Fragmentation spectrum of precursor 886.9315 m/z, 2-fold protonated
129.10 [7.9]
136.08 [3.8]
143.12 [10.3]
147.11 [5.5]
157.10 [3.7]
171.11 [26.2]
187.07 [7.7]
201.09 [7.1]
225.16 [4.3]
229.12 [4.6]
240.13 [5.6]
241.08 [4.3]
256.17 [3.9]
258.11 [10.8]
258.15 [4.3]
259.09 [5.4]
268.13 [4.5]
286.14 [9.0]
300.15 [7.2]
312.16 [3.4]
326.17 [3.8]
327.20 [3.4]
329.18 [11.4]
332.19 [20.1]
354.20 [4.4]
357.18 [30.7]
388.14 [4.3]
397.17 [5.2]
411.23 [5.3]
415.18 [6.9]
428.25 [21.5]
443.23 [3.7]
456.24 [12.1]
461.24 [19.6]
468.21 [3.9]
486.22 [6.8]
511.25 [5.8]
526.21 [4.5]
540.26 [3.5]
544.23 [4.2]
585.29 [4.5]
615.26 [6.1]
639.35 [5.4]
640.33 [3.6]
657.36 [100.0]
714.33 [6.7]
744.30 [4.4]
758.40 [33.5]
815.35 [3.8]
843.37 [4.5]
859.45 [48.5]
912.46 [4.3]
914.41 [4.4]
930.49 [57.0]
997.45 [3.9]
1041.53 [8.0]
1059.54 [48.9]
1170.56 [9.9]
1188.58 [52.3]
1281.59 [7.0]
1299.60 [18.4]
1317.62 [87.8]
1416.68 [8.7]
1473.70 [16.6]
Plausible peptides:
* VAEGVEEEATTPVEGQK - 99%
PTMs: none
Monoisotopic mass: 1771.8476 Da
Share of listed intensity explained: 90%
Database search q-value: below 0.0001
Order not fixed by the main ion series: V1-A2, P12-V13, G15-Q16
Peak identities:
y1-H2O: 129.10
a2: 143.12
y1: 147.11
int(GV): 157.10
b2: 171.11
int(EG): 187.07
int(AE): 201.09
int(VE): 229.12
int(EE-H2O): 241.08
int(AEG): 258.11
y2-NH3: 258.15
int(EE): 259.09
int(EGV-H2O): 268.13
int(EGV): 286.14
b3: 300.15
int(PVE): 326.17
a4: 329.18
y3: 332.19
b4: 357.18
int(EEE): 388.14
int(EGVE): 415.18
a5: 428.25
y4-H2O: 443.23
b5: 456.24
y4: 461.24
int(PVEGQ): 511.25
b6: 585.29
y6-H2O: 639.35
y6-NH3: 640.33
y6: 657.36
b7: 714.33
y7: 758.40
b8: 843.37
y8: 859.45
b9: 914.41
y9: 930.49
b10-H2O: 997.45
y10-H2O: 1041.53
y10: 1059.54
y11-H2O: 1170.56
y11: 1188.58
y12-H2O: 1299.60
y12: 1317.62
y13: 1416.68
y14: 1473.70

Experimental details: The sample was obtained from Sordaria macrospora. Sample details: strain: R19027 (wild type); genotype: wild type; genome: PRJNA391581; material: mycelium; time: 7 days; medium: BMM liquid medium; method: trypsin digestion, pH 8. Enzyme: trypsin.